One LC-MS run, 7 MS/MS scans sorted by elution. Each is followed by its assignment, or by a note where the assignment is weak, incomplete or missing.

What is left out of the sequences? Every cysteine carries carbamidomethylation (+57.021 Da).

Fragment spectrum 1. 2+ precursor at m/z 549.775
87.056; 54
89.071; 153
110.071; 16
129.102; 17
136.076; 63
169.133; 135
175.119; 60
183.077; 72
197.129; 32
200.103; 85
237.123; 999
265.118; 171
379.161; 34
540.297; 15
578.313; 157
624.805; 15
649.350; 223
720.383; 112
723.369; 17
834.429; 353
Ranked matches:
* TYNAAGTTTAK [highly likely]
Fragment ions: 87.056 (imm(N)), 129.102 (y1-H2O), 136.076 (imm(Y)), 200.103 (internal AAG), 237.123 (a2), 265.118 (b2), 379.161 (b3), 578.313 (y6), 649.350 (y7), 720.383 (y8), 834.429 (y9)

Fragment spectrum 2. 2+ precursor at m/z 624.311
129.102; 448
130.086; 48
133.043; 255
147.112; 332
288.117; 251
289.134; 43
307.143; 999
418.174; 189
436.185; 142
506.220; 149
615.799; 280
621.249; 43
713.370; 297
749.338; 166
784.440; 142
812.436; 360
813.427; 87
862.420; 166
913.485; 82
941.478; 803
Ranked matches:
* RNSLNGAVECK [highly likely]
Fragment ions: 129.102 (y1-H2O), 130.086 (y1-NH3), 133.043 (imm(C(cam))), 147.112 (y1), 289.134 (y2-H2O), 307.143 (y2), 418.174 (y3-H2O), 436.185 (y3), 615.799 (precursor-NH3++), 713.370 (b7), 784.440 (a8), 812.436 (b8), 913.485 (a9), 941.478 (b9)

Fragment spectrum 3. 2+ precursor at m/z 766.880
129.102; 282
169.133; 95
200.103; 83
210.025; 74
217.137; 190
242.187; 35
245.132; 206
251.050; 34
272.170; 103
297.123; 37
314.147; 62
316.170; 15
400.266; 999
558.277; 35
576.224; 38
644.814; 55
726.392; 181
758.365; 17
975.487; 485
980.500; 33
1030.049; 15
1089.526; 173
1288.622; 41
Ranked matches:
* LMAQNPSEFDPRK [highly likely]
Fragment ions: 129.102 (y1-H2O), 200.103 (internal AQ), 217.137 (a2), 245.132 (b2), 314.147 (internal AQN), 316.170 (b3), 400.266 (y3), 558.277 (b5), 644.814 (y11++), 758.365 (precursor-NH3++), 975.487 (y8), 1089.526 (y9), 1288.622 (y11)

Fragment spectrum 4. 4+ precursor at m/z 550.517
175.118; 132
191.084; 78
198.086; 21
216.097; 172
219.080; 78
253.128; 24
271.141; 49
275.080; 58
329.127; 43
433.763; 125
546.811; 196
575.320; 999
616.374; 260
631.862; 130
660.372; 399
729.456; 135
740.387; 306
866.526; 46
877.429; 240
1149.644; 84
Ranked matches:
* GASMVGGCCGIGPEHIAELKR [almost certain]
Fragment ions: 175.118 (y1), 191.084 (internal SM-CO), 198.086 (b3-H2O), 216.097 (b3), 219.080 (internal SM), 275.080 (internal GGC), 329.127 (b4-H2O), 433.763 (y7++), 546.811 (y9++), 575.320 (y10++), 616.374 (y5), 631.862 (y11++), 660.372 (y12++), 729.456 (y6), 740.387 (y13++), 866.526 (y7), 877.429 (y16++), 1149.644 (y10)

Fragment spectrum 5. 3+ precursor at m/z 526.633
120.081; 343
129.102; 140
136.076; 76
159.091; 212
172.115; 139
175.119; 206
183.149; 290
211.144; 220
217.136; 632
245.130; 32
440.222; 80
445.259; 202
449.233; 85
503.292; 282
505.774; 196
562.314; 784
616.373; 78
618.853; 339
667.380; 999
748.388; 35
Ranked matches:
* MLPLLLASSSAYRR [highly likely]
Fragment ions: 136.076 (imm(Y)), 175.119 (y1), 183.149 (internal LP-CO), 211.144 (internal LP), 217.136 (a2), 245.130 (b2), 440.222 (y8-H2O++), 445.259 (y12+++), 449.233 (y8++), 505.774 (y9++), 562.314 (y10++), 618.853 (y11++), 667.380 (y12++)

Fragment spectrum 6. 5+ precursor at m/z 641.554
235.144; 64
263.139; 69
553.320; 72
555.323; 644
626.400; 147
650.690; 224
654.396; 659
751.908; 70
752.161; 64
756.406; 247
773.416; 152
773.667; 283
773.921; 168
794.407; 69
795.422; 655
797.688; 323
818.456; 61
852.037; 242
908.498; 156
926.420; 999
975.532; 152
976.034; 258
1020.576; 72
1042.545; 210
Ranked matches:
* LSELAKVEGDVISVQSLKDANVINQHIQR [about even]
Fragment ions: 553.320 (y4), 650.690 (y17+++), 795.422 (y6), 818.456 (y14++), 908.498 (y7), 975.532 (y17++), 976.034 (y17++ iso1), 1042.545 (b10)

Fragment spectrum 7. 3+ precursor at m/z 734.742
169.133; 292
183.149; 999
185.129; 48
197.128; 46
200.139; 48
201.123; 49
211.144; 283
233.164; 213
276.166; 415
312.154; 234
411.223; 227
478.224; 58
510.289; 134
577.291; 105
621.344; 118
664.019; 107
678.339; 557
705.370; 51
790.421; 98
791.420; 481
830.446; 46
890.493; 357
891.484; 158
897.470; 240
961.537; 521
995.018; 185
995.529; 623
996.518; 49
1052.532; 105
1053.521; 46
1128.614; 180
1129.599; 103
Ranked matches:
* AKADTPFVALNIAVLTVSDTR [almost certain]
Fragment ions: 185.129 (internal AL), 200.139 (b2), 201.123 (internal TV), 276.166 (y2), 478.224 (y4), 577.291 (y5), 621.344 (b12++), 678.339 (y6), 791.420 (y7), 830.446 (b8), 890.493 (y8), 961.537 (y9), 1128.614 (b11)

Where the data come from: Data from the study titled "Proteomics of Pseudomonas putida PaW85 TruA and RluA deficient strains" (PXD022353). This sample is of Pseudomonas putida KT2440 origin. Conditions of this sample: strain: PaW85 (KT2440 isogenic); material: whole cells; genotype: rluA deletion; medium: M9 glucose + casamino acids; time: mid-log phase. The peptides come from proteins digested with trypsin. The peptides were measured on LTQ Orbitrap XL.